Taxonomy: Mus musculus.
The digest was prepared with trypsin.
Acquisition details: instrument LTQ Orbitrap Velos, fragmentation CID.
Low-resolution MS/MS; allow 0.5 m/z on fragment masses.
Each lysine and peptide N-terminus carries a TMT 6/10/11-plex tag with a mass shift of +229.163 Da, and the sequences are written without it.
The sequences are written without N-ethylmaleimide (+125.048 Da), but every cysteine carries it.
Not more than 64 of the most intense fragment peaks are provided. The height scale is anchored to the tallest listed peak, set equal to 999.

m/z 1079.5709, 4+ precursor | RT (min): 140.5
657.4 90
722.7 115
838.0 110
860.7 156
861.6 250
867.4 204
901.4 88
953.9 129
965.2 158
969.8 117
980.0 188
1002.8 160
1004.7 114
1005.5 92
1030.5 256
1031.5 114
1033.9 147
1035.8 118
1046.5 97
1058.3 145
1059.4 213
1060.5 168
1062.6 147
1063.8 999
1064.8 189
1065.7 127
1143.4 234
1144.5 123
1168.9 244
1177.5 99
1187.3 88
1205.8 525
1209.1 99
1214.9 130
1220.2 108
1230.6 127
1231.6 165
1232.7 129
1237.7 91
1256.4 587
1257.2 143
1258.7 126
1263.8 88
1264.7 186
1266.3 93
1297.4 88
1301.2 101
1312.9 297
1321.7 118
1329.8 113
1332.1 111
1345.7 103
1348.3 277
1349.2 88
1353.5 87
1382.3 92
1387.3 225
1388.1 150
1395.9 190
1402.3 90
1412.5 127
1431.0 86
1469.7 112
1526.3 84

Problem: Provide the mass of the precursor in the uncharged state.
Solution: 4314.254 Da = 4 × (m/z − 1.00728).

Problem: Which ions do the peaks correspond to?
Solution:
1256.4 y20(2+)
1205.8 y19(2+)
1312.9 y21(2+)
1348.3 y22(2+)
1030.5 b7
867.4 b6
1231.6 y8
965.2 y14(2+)
1232.7 y8+i
1230.6 b9
1412.5 y24(2+)
1258.7 b22(2+)
1031.5 b7+i
1345.7 b10
657.4 b4

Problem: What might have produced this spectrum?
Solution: VVDNPIYLSDM[+15.9949]GAALTGAESHELQDVLEETNILKR
Estimated confidence: 0.99
Other possibilities: none close

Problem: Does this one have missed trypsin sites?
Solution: missed=1; after K34.

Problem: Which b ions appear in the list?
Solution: b4, b6, b7, b9, b10 and b22.

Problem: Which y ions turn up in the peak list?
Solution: y8, y14, y19, y20, y21, y22 and y24.